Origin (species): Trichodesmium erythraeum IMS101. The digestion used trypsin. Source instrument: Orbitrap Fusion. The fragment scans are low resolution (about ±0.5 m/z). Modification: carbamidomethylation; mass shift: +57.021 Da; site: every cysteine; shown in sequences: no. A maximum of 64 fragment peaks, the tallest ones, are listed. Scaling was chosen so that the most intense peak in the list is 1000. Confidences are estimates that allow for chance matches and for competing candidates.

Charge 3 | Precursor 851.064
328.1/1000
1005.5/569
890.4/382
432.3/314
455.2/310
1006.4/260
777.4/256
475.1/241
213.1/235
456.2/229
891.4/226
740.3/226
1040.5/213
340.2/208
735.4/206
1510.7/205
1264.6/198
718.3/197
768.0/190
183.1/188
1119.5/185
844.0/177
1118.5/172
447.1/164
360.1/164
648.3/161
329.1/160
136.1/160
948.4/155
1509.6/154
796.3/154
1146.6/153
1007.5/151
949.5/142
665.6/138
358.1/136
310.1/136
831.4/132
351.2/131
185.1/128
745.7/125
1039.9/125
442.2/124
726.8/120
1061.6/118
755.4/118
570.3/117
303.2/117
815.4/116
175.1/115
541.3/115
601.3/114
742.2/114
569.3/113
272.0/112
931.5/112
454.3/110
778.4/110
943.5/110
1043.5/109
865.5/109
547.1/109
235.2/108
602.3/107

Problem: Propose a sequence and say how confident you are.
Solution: DPDFPIEDLGGGGYIDLETDEKR (confidence 0.99)

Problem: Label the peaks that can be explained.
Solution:
  328.1 b3
  1005.5 y8
  890.4 y7
  432.3 y3
  1006.4 y8 iso1
  777.4 y6
  475.1 b4
  213.1 b2
  891.4 y7 iso1
  1264.6 y10-NH3
  1118.5 y9
  447.1 a4 or y11+++
  648.3 y5
  136.1 imm Y
  1509.6 y14
  796.3 b7-H2O
  310.1 b3-H2O
  831.4 b16++
  185.1 a2
  726.8 y13++
  755.4 y14++
  303.2 y2
  175.1 y1
  742.2 y20+++
  778.4 y6 iso1
  943.5 b18-H2O++
  547.1 y4

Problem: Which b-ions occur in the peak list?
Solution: b2, b3, b4 and b16.

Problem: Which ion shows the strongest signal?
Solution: The peak at m/z 328.1 is b3: the first 3 residues (DPD), charge 1+.